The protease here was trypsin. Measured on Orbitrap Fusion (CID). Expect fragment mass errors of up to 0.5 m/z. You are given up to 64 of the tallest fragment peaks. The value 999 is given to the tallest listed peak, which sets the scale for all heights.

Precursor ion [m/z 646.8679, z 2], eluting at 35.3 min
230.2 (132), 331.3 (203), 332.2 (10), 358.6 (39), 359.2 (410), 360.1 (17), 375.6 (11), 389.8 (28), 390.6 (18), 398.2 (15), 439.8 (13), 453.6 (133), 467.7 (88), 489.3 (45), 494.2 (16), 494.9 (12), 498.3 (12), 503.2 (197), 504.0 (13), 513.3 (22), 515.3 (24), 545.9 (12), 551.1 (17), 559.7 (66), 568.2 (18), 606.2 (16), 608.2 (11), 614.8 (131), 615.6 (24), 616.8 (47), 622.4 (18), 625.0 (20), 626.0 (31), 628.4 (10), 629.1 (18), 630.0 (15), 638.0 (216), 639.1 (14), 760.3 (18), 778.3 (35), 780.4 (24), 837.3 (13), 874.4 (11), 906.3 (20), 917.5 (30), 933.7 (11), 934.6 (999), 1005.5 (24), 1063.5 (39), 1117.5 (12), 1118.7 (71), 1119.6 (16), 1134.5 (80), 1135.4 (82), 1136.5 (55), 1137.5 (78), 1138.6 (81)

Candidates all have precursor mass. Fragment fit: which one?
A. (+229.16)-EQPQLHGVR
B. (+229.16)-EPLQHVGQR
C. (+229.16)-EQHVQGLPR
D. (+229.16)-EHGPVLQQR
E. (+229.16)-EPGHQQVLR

Answer E: (+229.16)-EPGHQQVLR.

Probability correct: 99%
Identified fragments: 331.3 a_1, 359.2 b_1, 360.1 b_1 13C, 389.8 b_5^2+, 453.6 b_6^2+, 467.7 y_8^2+, 503.2 b_7^2+, 513.3 b_3, 515.3 y_4, 638.0 parent-18^2+, 778.3 b_5, 780.4 y_6, 917.5 y_8-17, 934.6 y_8, 1005.5 b_7, 1118.7 b_8, 1119.6 b_8 13C